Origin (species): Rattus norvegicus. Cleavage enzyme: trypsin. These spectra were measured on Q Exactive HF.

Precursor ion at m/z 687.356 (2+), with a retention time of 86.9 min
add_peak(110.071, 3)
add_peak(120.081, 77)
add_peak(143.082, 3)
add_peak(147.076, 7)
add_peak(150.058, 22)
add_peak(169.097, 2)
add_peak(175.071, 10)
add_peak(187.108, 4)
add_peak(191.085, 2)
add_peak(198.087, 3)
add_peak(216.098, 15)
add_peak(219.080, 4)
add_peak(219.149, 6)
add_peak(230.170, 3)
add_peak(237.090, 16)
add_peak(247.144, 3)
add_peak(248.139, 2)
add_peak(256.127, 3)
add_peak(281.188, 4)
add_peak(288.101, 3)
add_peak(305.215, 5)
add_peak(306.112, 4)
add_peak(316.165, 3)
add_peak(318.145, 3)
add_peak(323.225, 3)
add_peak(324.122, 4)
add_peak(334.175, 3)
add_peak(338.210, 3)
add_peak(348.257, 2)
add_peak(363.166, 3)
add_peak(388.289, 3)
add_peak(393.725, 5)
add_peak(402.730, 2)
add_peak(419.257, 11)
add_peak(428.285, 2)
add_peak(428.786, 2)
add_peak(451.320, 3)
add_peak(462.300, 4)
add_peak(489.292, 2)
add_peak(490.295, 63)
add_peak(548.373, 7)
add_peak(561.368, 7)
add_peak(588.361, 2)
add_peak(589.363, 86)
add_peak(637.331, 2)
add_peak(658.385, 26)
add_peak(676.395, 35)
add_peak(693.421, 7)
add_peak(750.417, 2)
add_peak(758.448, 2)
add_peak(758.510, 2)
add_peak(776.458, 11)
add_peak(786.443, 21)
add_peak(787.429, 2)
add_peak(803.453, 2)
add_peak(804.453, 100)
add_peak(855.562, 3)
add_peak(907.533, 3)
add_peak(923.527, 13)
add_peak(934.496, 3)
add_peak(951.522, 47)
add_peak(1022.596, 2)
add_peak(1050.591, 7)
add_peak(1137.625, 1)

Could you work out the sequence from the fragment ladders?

Charge 2+ and m/z 687.356 put the neutral mass of the precursor at 1372.697 Da.

The y ladder begins at 19.018 (water plus a proton) and is read from the C-terminus:
y1 150.058: +131.040 = M
y2 237.090: +87.032 = S
y3 324.122: +87.032 = S
The gap from the last y ion to the whole peptide (MH+) is 1049.58, which corresponds to an unread stretch

Reading from the N-terminal end, the b series starts at a proton (1.007):
b1 419.257: +418.250 = N with the terminal +304.21
b2 490.295: +71.038 = A
b3 589.363: +99.068 = V
b4 676.395: +87.032 = S
b5 804.453: +128.058 = Q
b6 951.522: +147.069 = F
b7 1050.591: +99.069 = V
b8 1137.625: +87.034 = S
MH+ less water exceeds the last b ion by 218.07, corresponding to a gap that may be A + M(+15.99), or M + S (this step gives no order)

The peptide in the match is (tmtpro)-NAVSQFVSSM, at 1372.698 Da by calculation.

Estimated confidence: confident, 99%
Peak annotations:
804.453	b5
589.363	b3
120.081	imm(F)
490.295	b2
951.522	b6
676.395	b4
658.385	b4-H2O
150.058	y1
786.443	b5-H2O
237.090	y2
216.098	internal-SQ
923.527	a6
776.458	a5
419.257	b1
175.071	internal-SS
561.368	a3
1050.591	b7
147.076	internal-SS-CO
219.149	internal-FV-CO
305.215	whole tag
219.080	y2-H2O
306.112	y3-H2O
324.122	y3
187.108	internal-VS
462.300	a2
363.166	internal-SQF
316.165	internal-FVS-H2O
934.496	b6-NH3
247.144	internal-FV
198.087	internal-SQ-H2O
334.175	internal-FVS
787.429	b5-NH3
1022.596	a7
169.097	internal-VS-H2O
1137.625	b8